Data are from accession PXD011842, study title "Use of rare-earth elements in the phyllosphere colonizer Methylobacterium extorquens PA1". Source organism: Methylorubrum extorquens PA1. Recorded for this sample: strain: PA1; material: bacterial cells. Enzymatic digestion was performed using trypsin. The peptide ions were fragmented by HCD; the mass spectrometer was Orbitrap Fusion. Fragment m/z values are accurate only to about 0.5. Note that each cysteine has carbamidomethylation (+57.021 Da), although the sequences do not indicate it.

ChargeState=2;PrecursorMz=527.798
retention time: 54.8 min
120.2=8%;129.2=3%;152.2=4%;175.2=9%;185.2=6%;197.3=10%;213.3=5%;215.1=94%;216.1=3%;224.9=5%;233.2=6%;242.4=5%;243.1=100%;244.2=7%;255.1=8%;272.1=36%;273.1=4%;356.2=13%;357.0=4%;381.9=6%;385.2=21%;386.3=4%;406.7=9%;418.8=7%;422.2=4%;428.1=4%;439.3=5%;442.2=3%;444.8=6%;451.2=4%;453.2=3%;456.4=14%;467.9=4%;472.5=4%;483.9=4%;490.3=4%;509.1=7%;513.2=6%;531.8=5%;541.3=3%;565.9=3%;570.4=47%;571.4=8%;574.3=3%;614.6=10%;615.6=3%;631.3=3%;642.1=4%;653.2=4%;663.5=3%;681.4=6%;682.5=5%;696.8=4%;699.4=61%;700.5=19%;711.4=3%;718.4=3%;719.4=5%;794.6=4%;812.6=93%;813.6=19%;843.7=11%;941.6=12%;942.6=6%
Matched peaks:
ion	m/z
y1 +R	175.2
y2 +P	272.1
y3 +L	385.2
y4 +A	456.4
y5 +N	570.4
y6 +E	699.4
y7 +L	812.6
y7++	406.7
y8 +E	941.6
b2 +LE	243.1
b3 +L	356.2
y2-NH3	255.1
y4-NH3	439.3
y6-H2O	681.4
y7-H2O	794.6
a2	215.1
y3 isotope	386.3
y6 isotope	700.5
y7 isotope	813.6
y8 isotope	942.6
Plausible peptides: {"LELENALPR": "99%"}
Modified residues: none
Elemental formula: C46H79N13O15
Monoisotopic mass: 1053.5819 Da
Backbone bonds with an ion: 8 of 8
Neutral mass: 1053.581 Da
Order not fixed by the main ion series: none